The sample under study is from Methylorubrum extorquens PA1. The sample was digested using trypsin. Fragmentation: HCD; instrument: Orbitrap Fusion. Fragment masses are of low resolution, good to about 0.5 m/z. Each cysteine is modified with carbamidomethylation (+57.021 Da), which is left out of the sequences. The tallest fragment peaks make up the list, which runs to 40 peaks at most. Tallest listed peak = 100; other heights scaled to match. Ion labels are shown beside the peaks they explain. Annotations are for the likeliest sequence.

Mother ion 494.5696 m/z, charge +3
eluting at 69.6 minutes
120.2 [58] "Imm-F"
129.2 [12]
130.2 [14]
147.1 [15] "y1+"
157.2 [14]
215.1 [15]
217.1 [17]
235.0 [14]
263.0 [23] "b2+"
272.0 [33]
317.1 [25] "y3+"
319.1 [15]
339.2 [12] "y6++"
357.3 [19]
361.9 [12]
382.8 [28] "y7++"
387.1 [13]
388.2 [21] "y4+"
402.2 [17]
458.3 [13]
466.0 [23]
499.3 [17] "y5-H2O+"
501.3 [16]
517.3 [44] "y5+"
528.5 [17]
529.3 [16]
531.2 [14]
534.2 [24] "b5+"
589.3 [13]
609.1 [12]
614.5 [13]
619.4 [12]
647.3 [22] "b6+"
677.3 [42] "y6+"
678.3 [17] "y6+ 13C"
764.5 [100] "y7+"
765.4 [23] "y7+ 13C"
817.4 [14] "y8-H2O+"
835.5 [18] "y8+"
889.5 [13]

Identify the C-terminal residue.
The residue is lysine (K).

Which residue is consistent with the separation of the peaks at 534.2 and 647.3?
A difference of 113.1 is observed; it matches leucine or isoleucine (L/I), residue mass 113.1.

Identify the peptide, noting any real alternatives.
FDVGDLASCEAGIK, 99%

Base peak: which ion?
The ion y7+ gives the peak at m/z 764.5; it corresponds to the last 7 residues (SCEAGIK), charge 1+.

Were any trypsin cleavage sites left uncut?
None were missed.

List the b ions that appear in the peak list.
b2, b5 and b6.